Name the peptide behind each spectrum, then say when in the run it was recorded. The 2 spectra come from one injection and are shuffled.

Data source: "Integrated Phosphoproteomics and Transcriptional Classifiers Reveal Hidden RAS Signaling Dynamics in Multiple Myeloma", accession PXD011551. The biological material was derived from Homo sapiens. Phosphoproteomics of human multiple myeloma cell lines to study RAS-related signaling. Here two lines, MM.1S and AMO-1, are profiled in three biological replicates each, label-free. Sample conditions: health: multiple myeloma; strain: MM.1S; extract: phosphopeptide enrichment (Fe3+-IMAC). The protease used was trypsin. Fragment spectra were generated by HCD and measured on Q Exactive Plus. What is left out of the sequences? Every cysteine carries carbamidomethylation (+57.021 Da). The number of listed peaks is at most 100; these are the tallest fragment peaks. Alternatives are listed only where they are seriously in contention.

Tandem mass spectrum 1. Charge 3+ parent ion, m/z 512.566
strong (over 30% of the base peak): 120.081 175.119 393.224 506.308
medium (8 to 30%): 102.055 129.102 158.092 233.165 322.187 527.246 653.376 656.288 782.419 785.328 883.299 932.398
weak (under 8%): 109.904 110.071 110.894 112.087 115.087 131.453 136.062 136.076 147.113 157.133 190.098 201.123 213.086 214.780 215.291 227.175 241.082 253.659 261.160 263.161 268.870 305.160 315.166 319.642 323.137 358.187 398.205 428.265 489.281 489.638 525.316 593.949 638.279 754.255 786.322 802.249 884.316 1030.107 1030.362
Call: KADT(+79.97)EEEFLAFR - secure, 99%
Assignments:
| m/z | ion |
|---|---|
| 120.08 | imm(F) |
| 393.22 | y(3) |
| 506.31 | y(4) |
| 175.12 | y(1) |
| 653.38 | y(5) |
| 322.19 | y(2) |
| 102.06 | imm(E) |
| 785.33 | b(7)-H3PO4 |
| 932.40 | b(8)-H3PO4 |
| 527.25 | b(5)-H3PO4 |
| 883.30 | b(7) |
| 656.29 | b(6)-H3PO4 |
| 233.17 | int(FL-CO) |
| 158.09 | y(1)-NH3 |
| 782.42 | y(6) |
| 305.16 | y(2)-NH3 |
| 315.17 | b(3) |
| 253.66 | y(4)++ |
| 398.21 | b(4)-H3PO4 |
| 489.28 | y(4)-NH3 |
| 261.16 | int(FL) |
| 112.09 | imm(R-NH3) |
tR = 171.2 min

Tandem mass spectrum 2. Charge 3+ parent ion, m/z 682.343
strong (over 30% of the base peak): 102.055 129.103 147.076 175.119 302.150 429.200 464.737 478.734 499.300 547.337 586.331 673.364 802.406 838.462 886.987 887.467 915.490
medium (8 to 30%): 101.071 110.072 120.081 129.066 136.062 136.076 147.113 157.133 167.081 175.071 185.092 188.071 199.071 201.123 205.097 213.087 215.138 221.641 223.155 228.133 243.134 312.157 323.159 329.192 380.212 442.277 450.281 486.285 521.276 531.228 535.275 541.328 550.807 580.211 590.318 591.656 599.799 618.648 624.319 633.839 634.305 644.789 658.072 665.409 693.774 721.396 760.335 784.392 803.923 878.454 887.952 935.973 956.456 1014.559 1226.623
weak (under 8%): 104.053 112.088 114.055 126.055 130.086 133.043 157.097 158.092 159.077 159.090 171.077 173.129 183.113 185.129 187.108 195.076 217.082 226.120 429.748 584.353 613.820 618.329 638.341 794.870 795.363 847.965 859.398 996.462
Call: SSPPLRT(+79.97)PDVLESSGPAVR - secure, 99%
Assignments:
| m/z | ion |
|---|---|
| 673.36 | y(7) |
| 802.41 | y(8) |
| 886.99 | y(17)-H3PO4++ |
| 838.46 | y(16)-H3PO4++ |
| 175.12 | y(1) |
| 586.33 | y(6) |
| 102.06 | imm(E) |
| 499.30 | y(5) |
| 915.49 | y(9) |
| 147.08 | a(2) |
| 442.28 | y(4) |
| 1014.56 | y(10) |
| 175.07 | b(2) |
| 784.39 | y(8)-H2O |
| 624.32 | y(17)+++ |
| 312.16 | int(PDV) |
| 760.34 | int(PLRT(+79.97)PD) |
| 721.40 | b(7)-H3PO4 |
| 221.64 | y(4)++ |
| 935.97 | y(17)++ |
| 112.09 | imm(R-NH3) |
| 158.09 | y(1)-NH3 |
| 613.82 | y(12)++ |
| 226.12 | int(GPA) |
tR = 159.2 min